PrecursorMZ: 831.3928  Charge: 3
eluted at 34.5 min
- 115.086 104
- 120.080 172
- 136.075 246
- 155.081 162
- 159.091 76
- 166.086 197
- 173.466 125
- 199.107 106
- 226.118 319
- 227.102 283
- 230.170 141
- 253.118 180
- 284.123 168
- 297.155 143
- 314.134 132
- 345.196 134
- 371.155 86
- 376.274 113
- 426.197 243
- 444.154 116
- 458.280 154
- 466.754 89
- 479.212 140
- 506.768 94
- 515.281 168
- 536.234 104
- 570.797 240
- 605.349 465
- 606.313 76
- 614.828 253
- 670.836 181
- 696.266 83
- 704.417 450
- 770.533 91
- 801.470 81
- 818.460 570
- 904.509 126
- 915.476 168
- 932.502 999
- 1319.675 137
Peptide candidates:
* [TMT6plex]-DLFVNNPQAEYYIC[Carbamidomethyl]GPESF, 0.99
Modified residues: a TMT 6/10/11-plex tag on the N-terminus and carbamidomethylation on C14
Formula: C111[13C]4H163N24[15N]O35S
Monoisotopic mass: 2491.1569 Da
Share of listed intensity explained: 77%
Bonds covered: 11 of 18
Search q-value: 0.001
Observed mass: 2491.157 Da
Fragment matches: {"imm F": 120.080, "imm Y": 136.075, "internal GP": 155.081, "y1": 166.086, "internal PE-CO": 199.107, "internal PQ": 226.118, "internal PE": 227.102, "cleaved tag": 230.170, "y2": 253.118, "internal GPE": 284.123, "internal PQA": 297.155, "internal PES": 314.134, "b1": 345.196, "internal GPES": 371.155, "internal PQAE": 426.197, "internal C[Carbamidomethyl]GPE": 444.154, "b2": 458.280, "y4": 479.212, "y5": 536.234, "b3": 605.349, "y6": 696.266, "b4": 704.417, "b5": 818.460, "a6": 904.509, "b6-NH3": 915.476, "b6": 932.502}

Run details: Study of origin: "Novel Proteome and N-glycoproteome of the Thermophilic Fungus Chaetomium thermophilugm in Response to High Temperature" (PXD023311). The biological material was derived from Thermochaetoides thermophila. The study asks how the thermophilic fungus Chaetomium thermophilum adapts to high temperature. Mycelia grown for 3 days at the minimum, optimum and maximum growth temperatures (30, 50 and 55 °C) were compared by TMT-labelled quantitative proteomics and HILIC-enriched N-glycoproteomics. The sample: strain: CGMCC 3.17990; material: mycelium; medium: CCM medium; time: 3 days growth; temperature: 30, 50 and 55 °C mixed in one TMT set; fraction: 13. The enzyme used for digestion was trypsin. Instrument: Q Exactive Plus; fragmentation: HCD.